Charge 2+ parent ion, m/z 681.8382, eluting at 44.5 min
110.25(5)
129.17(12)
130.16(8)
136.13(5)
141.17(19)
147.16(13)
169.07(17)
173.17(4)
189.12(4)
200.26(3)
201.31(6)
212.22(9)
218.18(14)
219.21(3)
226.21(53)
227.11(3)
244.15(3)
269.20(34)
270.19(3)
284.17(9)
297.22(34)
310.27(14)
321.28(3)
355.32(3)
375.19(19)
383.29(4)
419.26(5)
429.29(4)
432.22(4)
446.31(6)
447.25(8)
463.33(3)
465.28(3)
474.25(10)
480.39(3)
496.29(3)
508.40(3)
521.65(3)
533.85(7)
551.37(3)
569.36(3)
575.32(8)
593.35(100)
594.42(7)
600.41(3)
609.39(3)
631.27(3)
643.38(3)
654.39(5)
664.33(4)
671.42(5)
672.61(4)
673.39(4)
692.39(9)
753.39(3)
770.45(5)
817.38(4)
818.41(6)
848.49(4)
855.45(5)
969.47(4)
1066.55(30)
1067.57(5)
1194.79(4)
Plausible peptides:
1) PAGAPNYVPGEYK, 99%
Molecular formula: C63H91N15O19
Calculated monoisotopic mass: 1361.6616 Da
Intensity explained: 68%
Bonds covered: 10 of 12
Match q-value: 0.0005
Observed mass: 1361.662 Da
Annotated peaks:
110.25(5) ?
129.17(12) y1-H2O
130.16(8) ?
136.13(5) immonium Y
141.17(19) a2
147.16(13) y1
169.07(17) b2
173.17(4) ?
189.12(4) ?
200.26(3) ?
201.31(6) ?
212.22(9) ?
218.18(14) ?
219.21(3) ?
226.21(53) b3
227.11(3) ?
244.15(3) ?
269.20(34) a4
270.19(3) ?
284.17(9) ?
297.22(34) b4
310.27(14) y2
321.28(3) ?
355.32(3) ?
375.19(19) ?
383.29(4) ?
419.26(5) ?
429.29(4) ?
432.22(4) ?
446.31(6) ?
447.25(8) ?
463.33(3) ?
465.28(3) ?
474.25(10) ?
480.39(3) ?
496.29(3) y4
508.40(3) b6
521.65(3) ?
533.85(7) y9²⁺
551.37(3) ?
569.36(3) y10²⁺
575.32(8) y5-H2O
593.35(100) y5
594.42(7) y5 13C
600.41(3) ?
609.39(3) ?
631.27(3) ?
643.38(3) a7
654.39(5) b7-NH3
664.33(4) ?
671.42(5) b7
672.61(4) ?
673.39(4) ?
692.39(9) y6
753.39(3) b8-NH3
770.45(5) b8
817.38(4) ?
818.41(6) ?
848.49(4) ?
855.45(5) y7
969.47(4) y8
1066.55(30) y9
1067.57(5) y9 13C
1194.79(4) ?

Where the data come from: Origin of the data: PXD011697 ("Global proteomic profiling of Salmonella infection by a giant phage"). Experimental condition: organism: Salmonella enterica serovar Typhimurium; material: cells; medium: M9CA medium with glucose. Enzyme: trypsin. Measurements were performed with Orbitrap Fusion Lumos as the instrument. Expect fragment mass errors of up to 0.5 m/z.